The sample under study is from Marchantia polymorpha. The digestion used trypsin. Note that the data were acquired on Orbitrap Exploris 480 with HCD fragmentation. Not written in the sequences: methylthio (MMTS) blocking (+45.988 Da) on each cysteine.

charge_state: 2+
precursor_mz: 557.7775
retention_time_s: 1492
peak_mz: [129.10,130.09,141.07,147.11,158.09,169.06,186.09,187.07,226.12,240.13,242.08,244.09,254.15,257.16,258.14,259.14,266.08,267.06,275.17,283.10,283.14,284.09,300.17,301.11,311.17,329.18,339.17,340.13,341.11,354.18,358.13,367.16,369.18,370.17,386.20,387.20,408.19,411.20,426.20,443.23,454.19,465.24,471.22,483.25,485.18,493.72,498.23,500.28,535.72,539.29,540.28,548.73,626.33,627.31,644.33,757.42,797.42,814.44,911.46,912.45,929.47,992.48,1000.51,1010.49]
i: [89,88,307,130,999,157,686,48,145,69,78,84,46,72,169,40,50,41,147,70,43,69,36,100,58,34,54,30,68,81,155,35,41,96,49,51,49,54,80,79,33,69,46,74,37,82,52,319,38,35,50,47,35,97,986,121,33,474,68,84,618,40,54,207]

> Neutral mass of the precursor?
Mass (neutral) 1113.540 Da, computed as (m/z − 1.00728) × 2.

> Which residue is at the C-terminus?
Lysine, symbol K.

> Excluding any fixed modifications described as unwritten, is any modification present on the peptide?
No, nothing to report.

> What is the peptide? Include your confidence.
1) NADGLSGPQQK | almost certain

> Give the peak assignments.
147.11 = y1 | 275.17 = y2 | 500.28 = y4 | 644.33 = y6 | 757.42 = y7 | 814.44 = y8 | 929.47 = y9 | 1000.51 = y10 | 186.09 = b2 | 301.11 = b3 | 358.13 = b4 | 471.22 = b5 | 129.10 = y1-H2O | 130.09 = y1-NH3 | 257.16 = y2-H2O | 258.14 = y2-NH3 | 386.20 = y3-NH3 | 483.25 = y4-NH3 | 540.28 = y5-NH3 | 626.33 = y6-H2O | 627.31 = y6-NH3 | 797.42 = y8-NH3 | 911.46 = y9-H2O | 912.45 = y9-NH3 | 169.06 = b2-NH3 | 283.10 = b3-H2O | 284.09 = b3-NH3 | 340.13 = b4-H2O | 341.11 = b4-NH3 | 454.19 = b5-NH3 | 158.09 = a2 | 443.23 = a5 | 187.07 = int(AD) | 226.12 = int(PQ) | 244.09 = int(ADG) | 283.14 = int(GPQ) | 354.18 = int(PQQ) | 370.17 = int(SGPQ) | 411.20 = int(GPQQ)